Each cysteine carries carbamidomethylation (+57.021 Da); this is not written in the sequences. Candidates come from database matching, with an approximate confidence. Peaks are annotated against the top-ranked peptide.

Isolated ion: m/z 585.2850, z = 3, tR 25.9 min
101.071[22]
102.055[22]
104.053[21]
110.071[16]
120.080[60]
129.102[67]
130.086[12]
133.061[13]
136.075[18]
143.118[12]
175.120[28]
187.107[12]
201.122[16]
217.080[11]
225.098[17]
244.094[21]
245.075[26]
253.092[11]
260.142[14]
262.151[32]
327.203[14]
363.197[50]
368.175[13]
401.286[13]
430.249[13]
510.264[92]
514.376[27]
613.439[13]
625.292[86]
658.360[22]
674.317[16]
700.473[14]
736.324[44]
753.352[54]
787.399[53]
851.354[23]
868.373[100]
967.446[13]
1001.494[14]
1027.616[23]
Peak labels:
101.07,imm(Q)
102.06,imm(E)
104.05,imm(M)
120.08,imm(F)
175.12,y1+
217.08,int(DE-CO)
244.09,int(DQ)
245.08,int(DE)
260.14,b2+
262.15,y2+
363.20,y3+
368.18,y6-H2O++
430.25,b4+
510.26,y4+
625.29,y5+
658.36,b6+
736.32,y6-NH3+
753.35,y6+
787.40,b7+
851.35,y7-NH3+
868.37,y7+
967.45,y8+
1001.49,b9+
ID: MKGLIDEVDQDFTSR
Reliability: confident
Lower-ranked matches: nothing close
Elemental formula: C74H120N20O27S
Monoisotopic mass: 1752.8352 Da
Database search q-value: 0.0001
Neutral mass: 1752.833 Da
Residues whose order the peaks leave open: M1-K2, G3-L4, I5-D6
Further peaks fit a co-eluting peptide: LSFQHDPETSVLILR, 3+, precursor 585.65. Ions: b2+ 201.12, y3+ 401.29, y5+ 613.44, y6+ 700.47, y9+ 1027.62

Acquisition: Digestion was done with trypsin. Note that the instrument was Orbitrap Exploris 480.